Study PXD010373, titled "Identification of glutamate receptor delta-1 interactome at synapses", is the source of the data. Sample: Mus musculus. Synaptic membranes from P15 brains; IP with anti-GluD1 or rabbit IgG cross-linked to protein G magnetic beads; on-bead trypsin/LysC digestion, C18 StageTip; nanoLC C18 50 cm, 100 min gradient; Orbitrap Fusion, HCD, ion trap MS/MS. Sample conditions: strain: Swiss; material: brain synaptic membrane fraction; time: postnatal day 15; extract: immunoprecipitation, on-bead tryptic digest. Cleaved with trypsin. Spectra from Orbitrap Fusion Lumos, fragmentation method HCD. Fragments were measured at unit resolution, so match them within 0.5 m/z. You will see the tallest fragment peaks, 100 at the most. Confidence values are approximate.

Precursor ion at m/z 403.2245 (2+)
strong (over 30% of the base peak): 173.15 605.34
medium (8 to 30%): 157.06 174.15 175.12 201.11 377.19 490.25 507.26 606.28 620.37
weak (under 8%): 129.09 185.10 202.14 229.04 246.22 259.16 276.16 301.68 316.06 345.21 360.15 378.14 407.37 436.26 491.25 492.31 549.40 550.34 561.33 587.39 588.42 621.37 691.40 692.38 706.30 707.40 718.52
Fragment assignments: 157.06 -> y1-H2O, 173.15 -> a2, 175.12 -> y1, 201.11 -> b2, 259.16 -> y2-NH3, 276.16 -> y2, 316.06 -> b3, 360.15 -> y3-NH3, 377.19 -> y3, 378.14 -> y3 isotope, 490.25 -> y4, 491.25 -> y4 isotope, 587.39 -> y5-H2O, 605.34 -> y5, 606.28 -> y5 isotope
Putative peptide: SLDLTTR [99%]
Modifications: none
Theoretical neutral mass: 804.4341 Da
Share of listed intensity explained: 74%
Cleavages seen: 5 of 6
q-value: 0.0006
From protein: Rho guanine nucleotide exchange factor 11 (Arhgef11, Q68FM7)
Neutral mass: 804.434 Da
Order not fixed by the main ion series: S1-L2